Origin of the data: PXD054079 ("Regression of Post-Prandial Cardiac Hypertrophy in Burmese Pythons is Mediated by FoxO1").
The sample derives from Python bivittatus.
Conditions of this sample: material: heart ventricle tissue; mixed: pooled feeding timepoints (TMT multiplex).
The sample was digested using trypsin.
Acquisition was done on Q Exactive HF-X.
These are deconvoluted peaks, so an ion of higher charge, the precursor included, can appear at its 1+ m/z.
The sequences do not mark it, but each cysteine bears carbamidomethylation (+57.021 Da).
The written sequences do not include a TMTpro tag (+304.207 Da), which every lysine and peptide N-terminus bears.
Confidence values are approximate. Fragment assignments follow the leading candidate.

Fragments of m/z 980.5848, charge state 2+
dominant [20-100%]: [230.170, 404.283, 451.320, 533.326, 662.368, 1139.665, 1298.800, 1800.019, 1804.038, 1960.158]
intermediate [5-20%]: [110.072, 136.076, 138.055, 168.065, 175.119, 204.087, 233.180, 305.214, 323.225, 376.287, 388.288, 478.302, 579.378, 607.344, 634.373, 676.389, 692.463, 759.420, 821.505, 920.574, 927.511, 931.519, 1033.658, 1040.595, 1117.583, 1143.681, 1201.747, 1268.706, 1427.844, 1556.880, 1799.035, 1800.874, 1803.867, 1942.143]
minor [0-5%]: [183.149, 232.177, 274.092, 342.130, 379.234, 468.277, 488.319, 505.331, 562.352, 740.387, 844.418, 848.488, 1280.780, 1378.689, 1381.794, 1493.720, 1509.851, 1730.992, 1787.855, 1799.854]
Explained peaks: 1960.158: p, 1298.800: y9, 662.368: b3, 451.320: y1, 404.283: b1, 533.326: b2, 1139.665: b8, 305.214: intact tag, 821.505: y4, 579.378: y2, 692.463: y3, 920.574: y5, 1268.706: b9, 634.373: a3, 1201.747: y8, 927.511: b6, 376.287: a1, 1040.595: b7, 759.420: b4, 1556.880: y11, 1033.658: y6, 607.344: int PPALVE, 1427.844: y10, 478.302: int PPALV, 1280.780: y9-18, 1381.794: b10, 379.234: int PPAL, 562.352: y2-17, 1509.851: b11, 505.331: a2
First choice: VEEPPALVELQK
ID confidence: 0.99
Modified residues: only the fixed ones
Formula: C77[13C]14H152N16[15N]4O26
Calculated mass: 1959.1538 Da
Share of listed intensity explained: 66%
Organism: Python bivittatus